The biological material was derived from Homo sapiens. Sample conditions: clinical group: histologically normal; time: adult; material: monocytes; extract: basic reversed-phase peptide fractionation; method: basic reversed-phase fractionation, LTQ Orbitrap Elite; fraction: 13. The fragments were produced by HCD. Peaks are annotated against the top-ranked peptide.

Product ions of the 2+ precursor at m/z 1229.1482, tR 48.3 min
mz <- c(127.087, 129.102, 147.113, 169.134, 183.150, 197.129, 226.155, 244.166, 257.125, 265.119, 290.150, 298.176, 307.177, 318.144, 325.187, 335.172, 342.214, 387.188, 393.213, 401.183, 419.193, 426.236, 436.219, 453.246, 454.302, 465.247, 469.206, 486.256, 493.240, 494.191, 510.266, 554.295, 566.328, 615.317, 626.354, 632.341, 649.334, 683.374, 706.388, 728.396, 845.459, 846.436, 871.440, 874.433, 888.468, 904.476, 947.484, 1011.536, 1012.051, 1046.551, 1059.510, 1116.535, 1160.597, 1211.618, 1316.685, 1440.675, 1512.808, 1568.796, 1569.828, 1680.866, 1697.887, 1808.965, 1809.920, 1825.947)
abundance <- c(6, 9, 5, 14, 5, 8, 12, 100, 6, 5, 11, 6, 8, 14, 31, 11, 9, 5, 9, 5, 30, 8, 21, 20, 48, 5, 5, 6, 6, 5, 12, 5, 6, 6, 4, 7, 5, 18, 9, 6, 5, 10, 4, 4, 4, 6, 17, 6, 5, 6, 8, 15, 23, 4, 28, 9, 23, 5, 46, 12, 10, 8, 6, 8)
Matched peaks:
147.11  y1+
244.17  y2+
454.30  y4+
626.35  y6+
683.37  y7+
846.44  y8+
947.48  y9+
1046.55  y10+
1160.60  y11+
1316.69  y13+
1512.81  y15+
1569.83  y16+
1697.89  y17+
1825.95  y18+
1011.54  y20++
335.17  b2+
436.22  b3+
632.34  b5+
129.10  y1-H2O+
226.16  y2-H2O+
1680.87  y17-NH3+
904.48  y18-H2O++
318.14  b2-NH3+
419.19  b3-NH3+
615.32  b5-NH3+
307.18  a2+
169.13  int PV-CO
197.13  int PV
257.13  int QQ
265.12  int YT
298.18  int TPV
325.19  int PVQ
426.24  int TPVQ
453.25  int PVQQ
510.27  int PVQQG
566.33  int PVGVNV
ID: (carb)-KYTPVQQGPVGVNVTYGGDPIPK
Estimated confidence: 99%
Close rivals: none close
Formula: C111H173N29O34; Bonds covered: 16 of 22; Protein's organism: Homo sapiens; Observed mass: 2456.282 Da